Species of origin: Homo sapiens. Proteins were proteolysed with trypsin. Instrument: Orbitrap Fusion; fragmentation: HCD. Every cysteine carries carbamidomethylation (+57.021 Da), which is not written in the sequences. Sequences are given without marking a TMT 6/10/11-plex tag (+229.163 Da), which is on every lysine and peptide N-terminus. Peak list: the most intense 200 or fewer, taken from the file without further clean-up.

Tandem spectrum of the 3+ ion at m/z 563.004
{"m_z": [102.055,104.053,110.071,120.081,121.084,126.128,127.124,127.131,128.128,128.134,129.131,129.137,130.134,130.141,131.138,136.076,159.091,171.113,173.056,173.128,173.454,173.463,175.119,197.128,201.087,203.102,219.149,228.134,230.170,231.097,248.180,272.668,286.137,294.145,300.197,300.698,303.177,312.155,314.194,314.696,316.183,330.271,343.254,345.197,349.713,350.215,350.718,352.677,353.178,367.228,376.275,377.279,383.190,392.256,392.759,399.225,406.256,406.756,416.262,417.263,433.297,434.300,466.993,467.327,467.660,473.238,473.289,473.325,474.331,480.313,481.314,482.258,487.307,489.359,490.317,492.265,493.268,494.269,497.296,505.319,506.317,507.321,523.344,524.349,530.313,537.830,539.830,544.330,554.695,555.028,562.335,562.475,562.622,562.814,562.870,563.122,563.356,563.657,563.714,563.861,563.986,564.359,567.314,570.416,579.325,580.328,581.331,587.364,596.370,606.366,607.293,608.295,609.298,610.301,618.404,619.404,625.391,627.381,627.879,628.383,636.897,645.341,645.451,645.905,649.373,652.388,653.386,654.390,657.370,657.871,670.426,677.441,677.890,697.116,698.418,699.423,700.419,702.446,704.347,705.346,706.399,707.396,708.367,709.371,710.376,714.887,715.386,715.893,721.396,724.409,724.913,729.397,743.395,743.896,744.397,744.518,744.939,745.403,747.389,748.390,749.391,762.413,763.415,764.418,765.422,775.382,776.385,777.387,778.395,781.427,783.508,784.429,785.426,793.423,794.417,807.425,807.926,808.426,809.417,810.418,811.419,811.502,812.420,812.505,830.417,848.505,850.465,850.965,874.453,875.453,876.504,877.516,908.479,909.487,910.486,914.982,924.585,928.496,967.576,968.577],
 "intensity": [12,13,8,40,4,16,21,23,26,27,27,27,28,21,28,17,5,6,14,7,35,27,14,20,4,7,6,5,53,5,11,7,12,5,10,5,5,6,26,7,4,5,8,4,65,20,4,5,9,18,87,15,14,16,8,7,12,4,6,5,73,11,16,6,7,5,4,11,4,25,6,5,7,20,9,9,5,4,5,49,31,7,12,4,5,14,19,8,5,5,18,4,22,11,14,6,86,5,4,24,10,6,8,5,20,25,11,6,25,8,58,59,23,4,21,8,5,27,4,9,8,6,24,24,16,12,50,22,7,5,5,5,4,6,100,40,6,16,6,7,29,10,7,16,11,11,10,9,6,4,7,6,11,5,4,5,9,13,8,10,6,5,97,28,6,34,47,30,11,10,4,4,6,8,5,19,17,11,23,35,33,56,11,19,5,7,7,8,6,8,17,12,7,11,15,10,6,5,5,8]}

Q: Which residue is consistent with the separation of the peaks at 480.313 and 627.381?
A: A residue mass of 147.068, that of phenylalanine (F), matches the observed gap of 147.068.

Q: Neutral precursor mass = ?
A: 1685.990 Da, found by subtracting 1.00728 from the m/z and multiplying the difference by 3.

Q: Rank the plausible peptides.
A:
1. HLFAILGGSEGK - firm

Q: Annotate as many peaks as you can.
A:
imm E	102.06
imm H	110.07
imm F	120.08
imm F isotope	121.08
reporter	126.13
reporter	127.12
reporter	127.13
reporter	128.13
reporter	128.13
reporter	129.13
reporter	129.14
reporter	130.13
reporter	130.14
reporter	131.14
int(LGG)	228.13
tag ion	230.17
y3-H2O^2+	272.67
b3^2+	314.19
b3^2+ isotope	314.70
y4-H2O^2+	316.18
b4^2+	349.71
b4^2+ isotope	350.22
b4^2+ 2nd isotope	350.72
b1	367.23
y1	376.28
y1 isotope	377.28
b5^2+	406.26
b5^2+ isotope	406.76
y2	433.30
y2 isotope	434.30
b2	480.31
b2 isotope	481.31
y3-H2O	544.33
b3	627.38
b3 isotope	628.38
y4	649.37
a4	670.43
b4	698.42
b4 isotope	699.42
y5	706.40
y5 isotope	707.40
y6-H2O	745.40
y6	763.42
y6 isotope	764.42
y6 2nd isotope	765.42
a5	783.51
b5	811.50
b5 isotope	812.51
y7	876.50
b6	924.59
Likely interfering peptide: DFDPAVTEYIQR, 3+, precursor 561.63. Ions: y1 175.12, y2 303.18, y3 416.26, b2 492.27, y4 579.33, b3 607.29, b4 704.35, y5 708.37, b5 775.38, y6 809.42, b6 874.45, y7 908.48